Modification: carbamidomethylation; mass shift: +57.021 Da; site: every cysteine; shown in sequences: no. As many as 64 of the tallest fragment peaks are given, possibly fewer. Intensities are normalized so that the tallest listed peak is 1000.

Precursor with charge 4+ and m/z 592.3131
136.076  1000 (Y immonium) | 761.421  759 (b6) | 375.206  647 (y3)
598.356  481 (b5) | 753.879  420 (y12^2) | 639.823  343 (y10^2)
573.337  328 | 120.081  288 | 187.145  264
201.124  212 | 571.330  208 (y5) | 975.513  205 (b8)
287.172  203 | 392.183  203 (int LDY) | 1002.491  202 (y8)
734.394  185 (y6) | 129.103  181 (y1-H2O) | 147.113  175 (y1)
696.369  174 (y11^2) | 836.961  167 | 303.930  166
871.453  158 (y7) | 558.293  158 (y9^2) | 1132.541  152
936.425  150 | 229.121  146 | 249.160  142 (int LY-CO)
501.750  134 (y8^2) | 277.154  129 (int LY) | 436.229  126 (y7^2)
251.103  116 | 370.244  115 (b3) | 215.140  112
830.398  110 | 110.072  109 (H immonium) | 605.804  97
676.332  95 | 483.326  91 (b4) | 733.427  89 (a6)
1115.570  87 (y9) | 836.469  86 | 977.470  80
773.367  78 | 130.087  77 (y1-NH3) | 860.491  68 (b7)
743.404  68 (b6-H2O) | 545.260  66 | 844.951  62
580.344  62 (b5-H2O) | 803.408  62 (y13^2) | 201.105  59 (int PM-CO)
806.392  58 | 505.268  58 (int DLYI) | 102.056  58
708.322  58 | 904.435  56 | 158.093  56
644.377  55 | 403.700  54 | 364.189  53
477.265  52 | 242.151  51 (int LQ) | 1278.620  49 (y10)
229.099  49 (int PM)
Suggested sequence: KLQLDYVDLYIMHYPVPMK
Match probability: 0.99
Competing matches: -
Formula: C112H172N24O28S2
Precursor mass error: +0.8 ppm
Backbone bonds with an ion: 14 of 18
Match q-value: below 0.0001
Taxon: Mus musculus

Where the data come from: organism=Mus musculus. Sample details: genotype: wild type; health: healthy. Protease used: trypsin. Peptides were fragmented with HCD and the spectra were recorded on Q Exactive HF-X.